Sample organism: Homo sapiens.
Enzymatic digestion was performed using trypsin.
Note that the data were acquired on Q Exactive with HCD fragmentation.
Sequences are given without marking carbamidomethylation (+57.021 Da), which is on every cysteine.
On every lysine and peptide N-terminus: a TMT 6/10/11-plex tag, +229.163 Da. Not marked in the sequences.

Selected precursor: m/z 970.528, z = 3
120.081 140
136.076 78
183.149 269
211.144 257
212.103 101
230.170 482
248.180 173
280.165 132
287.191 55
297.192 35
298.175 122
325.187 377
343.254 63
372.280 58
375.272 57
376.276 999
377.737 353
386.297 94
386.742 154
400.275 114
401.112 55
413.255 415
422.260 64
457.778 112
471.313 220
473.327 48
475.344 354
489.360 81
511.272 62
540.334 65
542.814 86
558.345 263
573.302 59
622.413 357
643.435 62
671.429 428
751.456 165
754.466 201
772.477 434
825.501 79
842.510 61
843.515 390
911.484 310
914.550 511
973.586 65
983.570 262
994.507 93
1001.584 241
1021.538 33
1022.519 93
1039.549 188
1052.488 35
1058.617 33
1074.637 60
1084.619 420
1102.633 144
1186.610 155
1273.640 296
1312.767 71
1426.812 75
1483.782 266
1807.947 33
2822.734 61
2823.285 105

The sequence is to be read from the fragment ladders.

Given a precursor m/z of 970.528 and a charge of 3+, the neutral mass equals 2908.562 Da.

y fragments, read from the C-terminus, starting with one water and one proton (19.018):
y1 376.276: +357.258 = K(+229.16)
y2 475.344: +99.068 = V
y3 622.413: +147.069 = F
y4 751.456: +129.043 = E
y5 911.484: +160.028 = C(+57.02)
y6 1039.549: +128.065 = Q
y7 1186.610: +147.061 = F
y8 1273.640: +87.030 = S
y10 1483.782: +210.142 = maybe L/I + P; order not shown
y(n) 1807.947: +324.165 = a gap, left open
From the last y ion up to MH+: 1101.62 = a gap, left open

Series: b; read from: N-terminus; start: a proton (1.007):
b1 287.191: +286.184 = G with the terminal +229.16
b2 400.275: +113.084 = L/I
b3 471.313: +71.038 = A
b4 558.345: +87.032 = S
b5 671.429: +113.084 = L/I
b6 772.477: +101.048 = T
b7 843.515: +71.038 = A
b8 914.550: +71.035 = A
b9 1001.584: +87.034 = S
b10 1102.633: +101.049 = T
b12 1312.767: +210.134 = maybe L/I + P; order not shown
b13 1426.812: +114.045 = N

That gives GLASLTAAST<210.134>N<210.142>SFQCEFVK; these steps do not settle the rest. L stands for leucine or isoleucine, which have the same mass.

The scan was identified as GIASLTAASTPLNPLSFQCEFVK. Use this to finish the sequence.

Gap 210.134 -> PL (210.137)
Gap 210.142 -> PL (210.137)
Total: 2908.577 Da calculated, 2908.562 Da from the precursor.

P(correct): 99%
Matched peaks:
* 376.276 = y(1)
* 475.344 = y(2)
* 622.413 = y(3)
* 751.456 = y(4)
* 911.484 = y(5)
* 1039.549 = y(6)
* 1186.610 = y(7)
* 1273.640 = y(8)
* 1483.782 = y(10)
* 1807.947 = y(13)
* 287.191 = b(1)
* 400.275 = b(2)
* 471.313 = b(3)
* 558.345 = b(4)
* 671.429 = b(5)
* 772.477 = b(6)
* 843.515 = b(7)
* 914.550 = b(8)
* 1001.584 = b(9)
* 1102.633 = b(10)
* 1312.767 = b(12)
* 1426.812 = b(13)
* 1021.538 = y(6)-H2O
* 1022.519 = y(6)-NH3
* 511.272 = y(6)-H2O++
* 540.334 = b(4)-H2O
* 754.466 = b(6)-H2O
* 825.501 = b(7)-H2O
* 983.570 = b(9)-H2O
* 1084.619 = b(10)-H2O
* 372.280 = a(2)
* 643.435 = a(5)
* 973.586 = a(9)
* 1074.637 = a(10)
* 183.149 = int. PL-CO
* 211.144 = int. PL
* 212.103 = int. NP
* 280.165 = int. PLS-H2O
* 298.175 = int. PLS
* 325.187 = int. PLN
* 573.302 = int. PLSFQ
* 120.081 = Imm-F
* 230.170 = intact tag